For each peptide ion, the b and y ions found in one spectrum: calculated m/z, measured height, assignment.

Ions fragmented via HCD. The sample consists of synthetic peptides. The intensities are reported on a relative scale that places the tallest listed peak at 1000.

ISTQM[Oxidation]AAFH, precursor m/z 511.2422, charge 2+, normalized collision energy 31
BEGIN PEAKS
156.077, 1000 y1
201.123, 420 b2
303.145, 360 y2
360.660, 200 y6(2+)
374.182, 230 y3
411.184, 490 y7(2+)
445.219, 370 y4
454.700, 190 y8(2+)
592.255, 690 y5
720.313, 270 y6
821.361, 580 y7
908.393, 810 y8
END PEAKS

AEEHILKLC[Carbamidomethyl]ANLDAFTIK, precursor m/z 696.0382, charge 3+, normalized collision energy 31
BEGIN PEAKS
147.113, 709 y1
201.087, 484 b2
260.197, 387 y2
330.130, 65 b3
361.245, 355 y3
467.188, 677 b4
467.771, 161 b8(2+)
508.313, 194 y4
547.787, 97 b9(2+)
579.350, 452 y5
580.273, 677 b5
583.305, 194 b10(2+)
693.357, 677 b6
694.377, 1000 y6
696.869, 613 b12(2+)
697.379, 387 y12(2+)
753.921, 516 y13(2+)
789.901, 355 b14(2+)
807.461, 419 y7
810.463, 258 y14(2+)
821.452, 65 b7
863.435, 65 b15(2+)
878.993, 258 y15(2+)
921.504, 516 y8
934.536, 258 b8
992.541, 452 y9
1152.572, 290 y10
1265.656, 226 y11
END PEAKS

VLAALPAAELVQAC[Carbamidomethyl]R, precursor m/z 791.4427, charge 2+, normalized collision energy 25
BEGIN PEAKS
213.160, 40 b2
284.197, 80 b3
355.234, 300 b4
406.187, 20 y3
468.318, 230 b5
534.245, 40 y4
557.787, 170 y10(2+)
614.329, 40 y11(2+)
633.314, 30 y5
685.366, 10 y13(2+)
746.398, 30 y6
875.440, 40 y7
946.477, 40 y8
949.572, 10 b10
1017.515, 30 y9
1114.567, 1000 y10
1227.651, 60 y11
1298.688, 20 y12
1369.726, 30 y13
END PEAKS

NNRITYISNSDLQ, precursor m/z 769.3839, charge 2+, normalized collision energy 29
BEGIN PEAKS
147.076, 1000 y1
229.093, 580 b2
260.160, 520 y2
375.187, 50 y3
381.698, 40 b6(2+)
385.194, 130 b3
438.240, 30 b7(2+)
462.219, 70 y4
481.756, 30 b8(2+)
498.278, 150 b4
538.778, 20 b9(2+)
576.262, 40 y5
582.294, 50 b10(2+)
599.326, 280 b5
639.807, 50 b11(2+)
663.294, 120 y6
762.389, 450 b6
776.378, 40 y7
875.473, 980 b7
939.442, 20 y8
962.505, 160 b8
1076.548, 150 b9
1163.580, 100 b10
1278.607, 830 b11
1309.675, 70 y11
1391.691, 260 b12
END PEAKS

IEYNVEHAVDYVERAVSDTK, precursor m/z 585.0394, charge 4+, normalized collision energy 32
BEGIN PEAKS
147.113, 130 y1
243.134, 450 b2
248.160, 1000 y2
388.717, 10 y7(2+)
450.219, 50 y4
502.772, 20 y9(2+)
530.602, 70 y14(3+)
584.304, 210 y10(2+)
606.639, 50 y16(3+)
620.325, 20 y6
641.817, 60 y11(2+)
644.653, 160 y17(3+)
691.352, 80 y12(2+)
699.008, 650 y18(3+)
726.870, 230 y13(2+)
742.022, 320 y19(3+)
795.400, 290 y14(2+)
859.921, 220 y15(2+)
909.455, 120 y16(2+)
966.477, 70 y17(2+)
END PEAKS